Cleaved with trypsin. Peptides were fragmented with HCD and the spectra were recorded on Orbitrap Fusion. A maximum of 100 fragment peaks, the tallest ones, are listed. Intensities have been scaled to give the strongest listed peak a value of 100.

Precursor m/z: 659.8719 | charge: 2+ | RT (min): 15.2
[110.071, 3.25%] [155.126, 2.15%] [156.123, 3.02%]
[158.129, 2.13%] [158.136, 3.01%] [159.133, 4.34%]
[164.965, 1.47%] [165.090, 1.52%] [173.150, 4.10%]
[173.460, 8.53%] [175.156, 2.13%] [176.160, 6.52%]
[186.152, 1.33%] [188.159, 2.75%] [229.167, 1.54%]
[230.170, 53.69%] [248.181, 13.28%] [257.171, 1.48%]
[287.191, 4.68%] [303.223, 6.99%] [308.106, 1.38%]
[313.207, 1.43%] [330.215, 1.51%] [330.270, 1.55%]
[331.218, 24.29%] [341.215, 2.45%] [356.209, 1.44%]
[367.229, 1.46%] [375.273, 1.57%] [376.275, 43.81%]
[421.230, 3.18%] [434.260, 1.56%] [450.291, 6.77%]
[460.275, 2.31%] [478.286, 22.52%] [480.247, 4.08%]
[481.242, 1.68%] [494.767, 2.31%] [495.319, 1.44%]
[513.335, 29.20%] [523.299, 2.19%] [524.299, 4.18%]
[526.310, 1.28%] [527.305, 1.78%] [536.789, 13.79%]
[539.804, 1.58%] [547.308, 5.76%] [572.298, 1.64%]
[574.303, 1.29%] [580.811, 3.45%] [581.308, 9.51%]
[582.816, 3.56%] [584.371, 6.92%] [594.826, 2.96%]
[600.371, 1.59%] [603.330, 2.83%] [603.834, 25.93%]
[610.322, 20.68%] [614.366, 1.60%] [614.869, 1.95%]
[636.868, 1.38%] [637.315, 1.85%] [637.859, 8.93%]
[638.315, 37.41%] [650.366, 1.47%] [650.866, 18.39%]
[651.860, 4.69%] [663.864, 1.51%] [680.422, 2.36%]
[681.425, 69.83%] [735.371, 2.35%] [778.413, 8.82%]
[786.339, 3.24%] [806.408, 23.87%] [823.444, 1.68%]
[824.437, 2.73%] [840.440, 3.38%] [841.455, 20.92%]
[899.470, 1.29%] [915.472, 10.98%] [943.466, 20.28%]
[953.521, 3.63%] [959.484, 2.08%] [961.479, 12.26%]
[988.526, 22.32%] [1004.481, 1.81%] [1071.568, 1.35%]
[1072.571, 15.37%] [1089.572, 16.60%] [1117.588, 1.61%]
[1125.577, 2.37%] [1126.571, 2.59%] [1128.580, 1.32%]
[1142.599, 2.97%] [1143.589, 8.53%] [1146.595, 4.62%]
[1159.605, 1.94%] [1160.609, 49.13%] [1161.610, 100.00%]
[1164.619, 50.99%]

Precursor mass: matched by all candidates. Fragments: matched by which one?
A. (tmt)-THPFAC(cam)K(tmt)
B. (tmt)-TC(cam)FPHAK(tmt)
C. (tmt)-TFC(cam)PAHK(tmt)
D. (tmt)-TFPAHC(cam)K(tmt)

(tmt)-TFC(cam)PAHK(tmt) (C). Number of matched b and y ions: 5 for A, 10 for B, 15 for C and 8 for D.

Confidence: secure
Assigned peaks:
- 681.43: y4
- 230.17: intact tag
- 376.28: y1
- 638.32: b3
- 513.34: y2
- 331.22: b1
- 806.41: b5
- 478.29: b2
- 988.53: y6
- 841.46: y5
- 610.32: a3
- 943.47: b6
- 650.87: p-H2O++
- 915.47: a6
- 778.41: a5
- 303.22: a1
- 584.37: y3
- 450.29: a2
- 110.07: immonium H
- 421.23: y5++
- 341.22: y4++
- 735.37: b4
- 460.28: b2-H2O
- 494.77: y6++
- 308.11: int FC(cam)